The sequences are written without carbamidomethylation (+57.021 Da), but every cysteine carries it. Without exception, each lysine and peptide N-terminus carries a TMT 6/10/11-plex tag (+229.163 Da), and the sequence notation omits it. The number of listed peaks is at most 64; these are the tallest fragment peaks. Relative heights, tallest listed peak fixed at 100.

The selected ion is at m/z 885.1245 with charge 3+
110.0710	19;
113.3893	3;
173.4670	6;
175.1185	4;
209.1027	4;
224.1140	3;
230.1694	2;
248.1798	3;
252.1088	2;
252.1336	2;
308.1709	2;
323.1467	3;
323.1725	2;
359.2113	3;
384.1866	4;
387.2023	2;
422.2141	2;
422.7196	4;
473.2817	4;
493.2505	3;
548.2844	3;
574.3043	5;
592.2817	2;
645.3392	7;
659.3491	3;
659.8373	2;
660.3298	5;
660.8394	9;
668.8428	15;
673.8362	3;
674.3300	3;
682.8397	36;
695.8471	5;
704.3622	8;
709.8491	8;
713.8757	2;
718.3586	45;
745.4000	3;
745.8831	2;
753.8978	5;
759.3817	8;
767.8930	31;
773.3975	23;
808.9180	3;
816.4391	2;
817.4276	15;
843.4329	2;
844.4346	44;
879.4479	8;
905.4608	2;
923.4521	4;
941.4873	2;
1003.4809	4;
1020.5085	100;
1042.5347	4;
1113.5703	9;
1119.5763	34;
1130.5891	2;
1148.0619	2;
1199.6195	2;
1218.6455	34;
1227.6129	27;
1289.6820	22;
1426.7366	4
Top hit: ESQAQAPTANHAVVPYTGENLAR
Confidence in the match: secure
Mods: only the fixed ones
Formula: C111[13C]4H182N33[15N]O38
Peak assignments: Imm-H 110.0710, y1+ 175.1185, internal HA 209.1027, internal NH-CO 224.1140, whole tag 230.1694, internal NH 252.1088, internal HAV 308.1709, internal ANH 323.1467, b1+ 359.2113, internal PTAN 384.1866, internal NHAV 422.2141, y4+ 473.2817, b3+ 574.3043, internal PTANHA 592.2817, b4+ 645.3392, y6+ 659.3491, b11-H2O++ 673.8362, b11-NH3++ 674.3300, b11++ 682.8397, b12-NH3++ 709.8491, y13++ 713.8757, b12++ 718.3586, a5+ 745.4000, b13-NH3++ 759.3817, b13++ 767.8930, b5+ 773.3975, b14-NH3++ 808.9180, a6+ 816.4391, b14++ 817.4276, b6+ 844.4346, p-NH3+++ 879.4479, y17++ 905.4608, y8+ 923.4521, b7+ 941.4873, y9-NH3+ 1003.4809, y9+ 1020.5085, b8+ 1042.5347, b9+ 1113.5703, y10+ 1119.5763, b20++ 1148.0619, a10+ 1199.6195, y11+ 1218.6455, b10+ 1227.6129, y12+ 1289.6820, y13+ 1426.7366

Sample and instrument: Sample species: Thermochaetoides thermophila. The sample: strain: CGMCC 3.17990; material: mycelium; medium: CCM medium; time: 3 days growth; temperature: 30, 50 and 55 °C mixed in one TMT set; fraction: 13. Proteins were proteolysed with trypsin. The instrument in this experiment was Q Exactive Plus; ions were fragmented by HCD.